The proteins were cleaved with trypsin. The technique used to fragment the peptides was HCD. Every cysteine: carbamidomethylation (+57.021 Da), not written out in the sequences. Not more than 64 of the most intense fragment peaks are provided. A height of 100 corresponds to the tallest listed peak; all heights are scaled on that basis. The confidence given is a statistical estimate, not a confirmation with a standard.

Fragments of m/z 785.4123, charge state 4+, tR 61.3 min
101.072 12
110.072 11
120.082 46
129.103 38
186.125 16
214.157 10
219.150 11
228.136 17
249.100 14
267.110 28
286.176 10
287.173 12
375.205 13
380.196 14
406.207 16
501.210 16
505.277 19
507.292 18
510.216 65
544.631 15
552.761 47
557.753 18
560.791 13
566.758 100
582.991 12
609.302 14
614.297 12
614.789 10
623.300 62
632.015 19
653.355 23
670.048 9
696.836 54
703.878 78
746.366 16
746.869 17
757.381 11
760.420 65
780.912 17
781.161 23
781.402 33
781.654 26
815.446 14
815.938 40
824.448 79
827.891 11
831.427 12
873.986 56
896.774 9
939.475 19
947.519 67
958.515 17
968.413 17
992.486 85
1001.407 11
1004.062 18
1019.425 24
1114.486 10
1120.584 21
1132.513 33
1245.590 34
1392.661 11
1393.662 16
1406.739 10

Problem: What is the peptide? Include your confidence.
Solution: EHLGHESDNLLFVQITGKKPNFEVGSSR [firm]

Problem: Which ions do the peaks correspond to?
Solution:
101.07: immonium Q
110.07: immonium H
120.08: immonium F
186.13: internal GK
228.14: internal NL
249.10: b2-H2O+
267.11: b2+
287.17: internal TGK
375.21: internal FVQ
380.20: b3+
406.21: y4+
501.21: b9-H2O++
505.28: y5+
510.22: b9++
557.75: b10-H2O++
560.79: y10++
566.76: b10++
582.99: y16+++
614.30: b11-H2O++
614.79: b11-NH3++
623.30: b11++
632.02: y17+++
653.36: y12++
696.84: b12++
703.88: y13++
746.37: b13++
746.87: b13++ M+1
760.42: y14++
780.91: precursor-H2O++++
781.16: precursor-H2O++++ M+1
815.45: y15-H2O++
815.94: y15-NH3++
824.45: y15++
873.99: y16++
947.52: y17++
992.49: y9+
1001.41: b9-H2O+
1004.06: y18++
1019.43: b9+
1120.58: y10+
1132.51: b10+
1245.59: b11+
1392.66: b12+
1393.66: b12+ M+1
1406.74: y13+

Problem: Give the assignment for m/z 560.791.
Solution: The peak at m/z 560.791 is assigned to y10++, which represents the last 10 residues (KPNFEVGSSR), charge 2+.

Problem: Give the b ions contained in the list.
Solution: b2, b3, b9, b10, b11, b12 and b13.